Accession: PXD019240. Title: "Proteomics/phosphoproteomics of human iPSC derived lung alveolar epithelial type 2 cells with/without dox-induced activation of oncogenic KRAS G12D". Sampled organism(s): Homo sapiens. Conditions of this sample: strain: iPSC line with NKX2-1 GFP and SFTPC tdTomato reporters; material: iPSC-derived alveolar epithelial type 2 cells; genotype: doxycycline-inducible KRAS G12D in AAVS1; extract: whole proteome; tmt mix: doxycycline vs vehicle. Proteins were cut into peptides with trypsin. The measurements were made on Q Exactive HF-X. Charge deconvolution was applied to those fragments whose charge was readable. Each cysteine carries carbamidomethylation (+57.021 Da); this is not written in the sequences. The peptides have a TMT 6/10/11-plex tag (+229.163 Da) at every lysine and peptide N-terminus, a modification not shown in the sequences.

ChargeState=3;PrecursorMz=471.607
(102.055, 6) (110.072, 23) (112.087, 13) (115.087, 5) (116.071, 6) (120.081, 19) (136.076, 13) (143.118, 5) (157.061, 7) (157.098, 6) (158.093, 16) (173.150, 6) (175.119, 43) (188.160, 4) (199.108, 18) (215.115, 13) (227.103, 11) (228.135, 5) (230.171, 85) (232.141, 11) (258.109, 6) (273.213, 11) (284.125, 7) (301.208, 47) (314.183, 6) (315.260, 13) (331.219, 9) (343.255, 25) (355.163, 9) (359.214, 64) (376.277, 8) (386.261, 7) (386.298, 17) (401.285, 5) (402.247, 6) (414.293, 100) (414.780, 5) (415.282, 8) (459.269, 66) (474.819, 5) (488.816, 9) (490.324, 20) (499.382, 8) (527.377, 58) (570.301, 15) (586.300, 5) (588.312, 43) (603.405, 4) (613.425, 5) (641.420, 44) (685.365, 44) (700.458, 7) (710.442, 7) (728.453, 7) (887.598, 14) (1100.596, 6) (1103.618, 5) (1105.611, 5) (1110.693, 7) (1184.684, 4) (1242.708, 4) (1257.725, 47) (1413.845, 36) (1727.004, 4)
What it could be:
* ALINSPEGAVGR (prob. 99%)
Modified residues: only the fixed ones; Chemical formula: C58[13C]4H106N17[15N]O19; Monoisotopic mass: 1411.7986 Da; Intensity explained: 64%; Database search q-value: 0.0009; Source protein: Deoxyribonuclease-2-alpha (DNASE2, O00115); Protein positions: 66-77; Taxon: Homo sapiens; Neutral mass: 1411.799 Da; Order taken from the database: A9-V10
What each peak is: 175.119: y1 +R | 232.141: y2 +G | 402.247: y4 +AV | 459.269: y5 +G | 588.312: y6 +E | 685.365: y7 +P | 301.208: b1 +A | 414.293: b2 +L | 527.377: b3 +I | 641.420: b4 +N | 728.453: b5 +S | 158.093: y1-17 | 215.115: y2-17 | 314.183: y3-17 | 570.301: y6-18 | 710.442: b5-18 | 273.213: a1 | 386.298: a2 | 499.382: a3 | 613.425: a4 | 700.458: a5 | 157.098: VG internal | 199.108: PE-28 internal | 227.103: PE internal | 228.135: IN internal | 258.109: EGA internal | 284.125: PEG internal | 355.163: PEGA internal | 102.055: imm. E | 112.087: imm. R-17 | 230.171: intact tag